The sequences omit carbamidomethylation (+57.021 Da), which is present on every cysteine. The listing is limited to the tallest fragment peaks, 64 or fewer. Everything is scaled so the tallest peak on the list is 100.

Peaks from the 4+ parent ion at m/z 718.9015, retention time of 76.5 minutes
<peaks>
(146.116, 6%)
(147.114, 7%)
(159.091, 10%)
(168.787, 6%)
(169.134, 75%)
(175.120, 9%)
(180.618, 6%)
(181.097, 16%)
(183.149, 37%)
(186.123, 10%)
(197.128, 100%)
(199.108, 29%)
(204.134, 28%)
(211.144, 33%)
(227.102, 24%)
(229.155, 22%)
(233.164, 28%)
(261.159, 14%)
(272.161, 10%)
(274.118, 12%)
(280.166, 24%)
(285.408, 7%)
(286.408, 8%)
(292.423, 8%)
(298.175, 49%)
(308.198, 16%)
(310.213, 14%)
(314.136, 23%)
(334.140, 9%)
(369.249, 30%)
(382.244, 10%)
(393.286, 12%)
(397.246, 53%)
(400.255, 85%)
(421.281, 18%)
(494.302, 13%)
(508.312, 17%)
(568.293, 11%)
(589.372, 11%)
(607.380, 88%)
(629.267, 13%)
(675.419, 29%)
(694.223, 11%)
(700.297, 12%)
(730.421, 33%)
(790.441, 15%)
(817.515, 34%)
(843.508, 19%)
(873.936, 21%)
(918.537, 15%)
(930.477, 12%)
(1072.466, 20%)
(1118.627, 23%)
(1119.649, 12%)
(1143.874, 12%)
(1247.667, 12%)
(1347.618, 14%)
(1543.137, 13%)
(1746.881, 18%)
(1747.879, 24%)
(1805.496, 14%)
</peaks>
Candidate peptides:
  PTVVPLPLPVLPESWEAEKDFKPVGK	firm
PTMs: none
Molecular formula: C137H214N30O37
Taxon: Madurella mycetomatis
Specificity: one end was not made by the enzyme
Order not fixed by the main ion series: P1-T2, P7-L8, P9-V10, P12-W15, A17-E18, F21-K22, P23-V24
Interpreted peaks: y1 147.114, y2 204.134, y4 400.255, y6 675.419, y7 790.441, y8 918.537, y10 1118.627, y11 1247.667, y15 1746.881, y15++ 873.936, y16++ 930.477, b2 199.108, b3 298.175, b4 397.246, b5 494.302, b6 607.380, b8 817.515, y2-H2O 186.123, y4-H2O 382.244, b2-H2O 181.097, b3-H2O 280.166, b6-H2O 589.372, a4 369.249, internal VP-CO 169.134, internal PL-CO 183.149, internal VP 197.128, internal PL 211.144, internal PE 227.102, internal SW 274.118, internal PLP 308.198, internal VPL 310.213, internal PES 314.136, internal PLPL 421.281, internal PESWEA 700.297, imm. W 159.091, y15 isotope 1747.879

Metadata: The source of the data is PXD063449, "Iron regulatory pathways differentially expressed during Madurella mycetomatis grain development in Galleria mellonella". Sample origin: Madurella mycetomatis. Sample conditions: strain: MM55; material: mycelia; treatment: iron limitation; time: 7 days; medium: iron-deplete yeast nitrogen base with glucose and glutamine, pH 6.5; extract: SDS lysate, FASP tryptic digest. Proteins were cut into peptides with trypsin. Instrument = Q Exactive; fragmentation = HCD.